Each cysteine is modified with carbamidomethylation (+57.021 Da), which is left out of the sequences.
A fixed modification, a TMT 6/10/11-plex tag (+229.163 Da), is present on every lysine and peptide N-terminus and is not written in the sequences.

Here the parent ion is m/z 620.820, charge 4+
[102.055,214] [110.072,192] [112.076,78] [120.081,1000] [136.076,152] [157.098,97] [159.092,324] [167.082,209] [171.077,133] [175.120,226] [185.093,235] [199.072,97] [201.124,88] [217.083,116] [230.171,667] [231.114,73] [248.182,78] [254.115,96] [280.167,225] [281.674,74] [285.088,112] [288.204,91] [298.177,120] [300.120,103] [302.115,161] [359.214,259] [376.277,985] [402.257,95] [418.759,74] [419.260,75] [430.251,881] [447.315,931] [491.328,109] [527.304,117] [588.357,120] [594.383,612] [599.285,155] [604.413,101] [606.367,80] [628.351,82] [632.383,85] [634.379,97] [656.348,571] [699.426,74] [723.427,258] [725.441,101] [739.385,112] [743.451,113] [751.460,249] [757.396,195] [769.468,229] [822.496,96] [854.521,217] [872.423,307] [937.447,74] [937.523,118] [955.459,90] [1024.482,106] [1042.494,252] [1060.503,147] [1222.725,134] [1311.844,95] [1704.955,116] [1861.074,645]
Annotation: 102.055 (E immonium); 120.081 (F immonium); 157.098 (SP-CO internal); 159.092 (W immonium); 167.082 (SP-H2O internal); 185.093 (SP internal); 199.072 (TD-H2O internal); 201.124 (SL internal); 217.083 (TD internal); 230.171 (intact tag); 280.167 (PSL-H2O internal); 298.177 (PSL internal); 302.115 (WD internal); 359.214 (b1); 376.277 (y1); 402.257 (a2); 430.251 (b2); 447.315 (y2); 527.304 (b3); 594.383 (y3); 599.285 (PSLWD internal); 628.351 (a4); 656.348 (b4); 723.427 (y4); 739.385 (b5-H2O); 757.396 (b5); 822.496 (y5); 872.423 (b6); 937.523 (y6); 955.459 (b7-H2O); 1042.494 (b8-H2O); 1060.503 (b8)
Proposed peptide: EAPETDTSPSLWDVEFAK
Probability correct: 99%
Calculated mass: 2479.2524 Da; Share of listed intensity explained: 70%; Backbone bonds with an ion: 13 of 17; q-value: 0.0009; Protein: Small ribosomal subunit protein mS31 (MRPS31, Q92665); Position in protein: 267-284; Organism: Homo sapiens

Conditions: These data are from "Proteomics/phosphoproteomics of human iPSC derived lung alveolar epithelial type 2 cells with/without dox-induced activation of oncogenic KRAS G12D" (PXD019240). Biological source: Homo sapiens. Conditions of this sample: strain: iPSC line with NKX2-1 GFP and SFTPC tdTomato reporters; material: iPSC-derived alveolar epithelial type 2 cells; genotype: doxycycline-inducible KRAS G12D in AAVS1; extract: whole proteome; tmt mix: doxycycline vs vehicle. The peptides come from proteins digested with trypsin. Analysis was carried out on Q Exactive HF-X. The software merged each recognised isotope cluster into one peak at charge 1.